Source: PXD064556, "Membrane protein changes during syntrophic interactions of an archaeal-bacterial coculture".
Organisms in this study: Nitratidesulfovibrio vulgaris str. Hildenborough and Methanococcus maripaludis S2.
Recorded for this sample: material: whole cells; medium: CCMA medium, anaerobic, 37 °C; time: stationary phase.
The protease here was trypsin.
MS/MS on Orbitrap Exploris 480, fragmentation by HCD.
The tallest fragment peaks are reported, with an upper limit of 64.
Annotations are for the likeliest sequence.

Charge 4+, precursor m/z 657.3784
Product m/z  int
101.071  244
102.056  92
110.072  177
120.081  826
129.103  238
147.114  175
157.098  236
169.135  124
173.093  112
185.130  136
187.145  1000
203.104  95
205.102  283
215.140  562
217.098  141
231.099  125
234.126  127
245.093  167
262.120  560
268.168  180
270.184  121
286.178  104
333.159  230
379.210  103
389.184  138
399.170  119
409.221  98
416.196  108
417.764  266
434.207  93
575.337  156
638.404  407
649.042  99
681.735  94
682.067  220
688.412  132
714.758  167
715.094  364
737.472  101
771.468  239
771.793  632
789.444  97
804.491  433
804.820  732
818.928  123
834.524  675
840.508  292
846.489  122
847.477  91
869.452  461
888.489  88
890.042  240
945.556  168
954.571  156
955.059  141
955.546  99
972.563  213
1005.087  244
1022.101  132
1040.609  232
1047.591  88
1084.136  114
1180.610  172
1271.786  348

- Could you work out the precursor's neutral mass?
  (m/z − 1.00728) × 4 = 2625.484 Da.

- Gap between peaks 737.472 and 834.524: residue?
  The interval measures 97.052 and matches proline (P), residue mass 97.053.

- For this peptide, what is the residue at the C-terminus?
  Lysine [K].

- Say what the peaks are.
  147.114	y1
638.404	y6
737.472	y7
834.524	y8
417.764	y8(2+)
1271.786	y12
840.508	y16(2+)
890.042	y17(2+)
954.571	y18(2+)
1005.087	y19(2+)
1040.609	y20(2+)
262.120	b2
333.159	b3
434.207	b4
129.103	y1-H2O
945.556	y9-NH3
245.093	b2-NH3
416.196	b4-H2O
234.126	a2
268.168	internal-PVA
286.178	internal-ATL
379.210	internal-VAAH
409.221	internal-GTLH
575.337	internal-PVAAHV
101.071	imm(Q)
102.056	imm(E)
110.072	imm(H)
120.081	imm(F)

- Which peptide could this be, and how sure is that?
  FNATLATEVGTLHPLVQPVAAHVLK
Confidence: 99%

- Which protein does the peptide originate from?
  Octaprenyl-diphosphate synthase (ispB, Q726C0, Nitratidesulfovibrio vulgaris), residues 15 to 39.

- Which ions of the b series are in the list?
  b2, b3 and b4.

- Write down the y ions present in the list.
  y1, y6, y7, y8, y12, y16, y17, y18, y19 and y20.